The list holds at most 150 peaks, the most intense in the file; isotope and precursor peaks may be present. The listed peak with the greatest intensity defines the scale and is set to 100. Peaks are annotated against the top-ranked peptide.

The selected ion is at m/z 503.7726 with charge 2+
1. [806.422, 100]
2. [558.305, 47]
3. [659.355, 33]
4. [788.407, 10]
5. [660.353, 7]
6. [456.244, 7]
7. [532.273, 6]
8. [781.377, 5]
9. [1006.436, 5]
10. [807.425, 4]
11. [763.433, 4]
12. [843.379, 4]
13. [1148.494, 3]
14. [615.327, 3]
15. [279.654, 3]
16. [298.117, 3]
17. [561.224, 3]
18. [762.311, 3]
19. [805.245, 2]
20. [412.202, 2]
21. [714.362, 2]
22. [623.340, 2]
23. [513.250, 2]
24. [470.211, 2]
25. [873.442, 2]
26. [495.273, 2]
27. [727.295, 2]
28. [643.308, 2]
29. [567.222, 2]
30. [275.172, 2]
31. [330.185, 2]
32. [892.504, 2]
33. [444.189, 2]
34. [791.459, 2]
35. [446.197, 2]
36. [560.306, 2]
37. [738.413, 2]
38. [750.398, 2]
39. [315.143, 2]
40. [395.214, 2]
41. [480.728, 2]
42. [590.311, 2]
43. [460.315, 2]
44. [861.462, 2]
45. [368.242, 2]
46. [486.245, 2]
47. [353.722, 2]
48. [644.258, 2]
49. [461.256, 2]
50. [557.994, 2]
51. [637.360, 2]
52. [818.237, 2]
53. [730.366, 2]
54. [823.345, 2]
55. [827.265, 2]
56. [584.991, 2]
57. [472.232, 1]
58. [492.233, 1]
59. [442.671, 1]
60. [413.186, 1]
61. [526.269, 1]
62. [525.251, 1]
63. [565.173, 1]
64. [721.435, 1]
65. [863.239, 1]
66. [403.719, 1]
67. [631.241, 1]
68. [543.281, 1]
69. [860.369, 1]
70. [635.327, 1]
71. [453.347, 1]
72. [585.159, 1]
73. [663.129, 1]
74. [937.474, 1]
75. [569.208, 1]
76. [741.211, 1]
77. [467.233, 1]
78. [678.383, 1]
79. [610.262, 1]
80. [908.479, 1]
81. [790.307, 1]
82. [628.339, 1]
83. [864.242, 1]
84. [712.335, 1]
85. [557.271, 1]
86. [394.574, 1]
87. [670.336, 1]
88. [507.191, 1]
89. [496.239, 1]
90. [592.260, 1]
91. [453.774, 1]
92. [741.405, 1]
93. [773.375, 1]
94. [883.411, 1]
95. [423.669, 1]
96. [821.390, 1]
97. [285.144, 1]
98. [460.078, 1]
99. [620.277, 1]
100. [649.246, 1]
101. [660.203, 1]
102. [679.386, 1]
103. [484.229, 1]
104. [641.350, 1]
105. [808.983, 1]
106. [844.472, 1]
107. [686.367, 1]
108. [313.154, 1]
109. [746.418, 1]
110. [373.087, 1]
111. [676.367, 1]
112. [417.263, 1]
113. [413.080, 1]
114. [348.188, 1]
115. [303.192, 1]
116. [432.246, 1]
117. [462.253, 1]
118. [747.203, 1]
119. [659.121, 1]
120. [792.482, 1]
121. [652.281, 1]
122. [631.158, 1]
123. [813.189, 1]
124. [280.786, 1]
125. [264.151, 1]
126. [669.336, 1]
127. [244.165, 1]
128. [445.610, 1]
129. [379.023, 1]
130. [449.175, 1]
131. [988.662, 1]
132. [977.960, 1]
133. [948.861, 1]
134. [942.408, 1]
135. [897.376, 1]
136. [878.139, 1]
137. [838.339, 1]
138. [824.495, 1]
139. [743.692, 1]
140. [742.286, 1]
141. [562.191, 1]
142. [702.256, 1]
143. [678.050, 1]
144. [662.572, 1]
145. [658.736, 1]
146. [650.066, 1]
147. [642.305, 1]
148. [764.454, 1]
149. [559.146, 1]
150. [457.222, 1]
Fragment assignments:
275.17  y2
461.26  y3
558.31  y4
279.65  y4^2+
659.36  y5
330.19  y5^2+
806.42  y6
403.72  y6^2+
348.19  b3
641.35  y5-H2O
788.41  y6-H2O
714.36  b6-H2O
412.20  internal-PWQ
513.25  internal-TPWQ
660.35  y5 isotope
807.43  y6 isotope
Peptide candidates:
  SIFTPWQK: 0.98
Chemical formula: C49H71N11O12
Mass error: +2.3 ppm
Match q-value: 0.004
Termini: one end was not made by the enzyme

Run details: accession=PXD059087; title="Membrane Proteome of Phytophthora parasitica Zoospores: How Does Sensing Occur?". Organism(s): Phytophthora nicotianae. Recorded for this sample: material: zoospore flagella membrane fraction; time: zoospore stage; medium: V8 liquid medium, then 2% water agar for 7 days, zoospores released in water; extract: membrane-enriched (Mem-PER), SDS-PAGE gel band in-gel tryptic digest. enzyme=trypsin. Measurements were performed with timsTOF Pro as the instrument.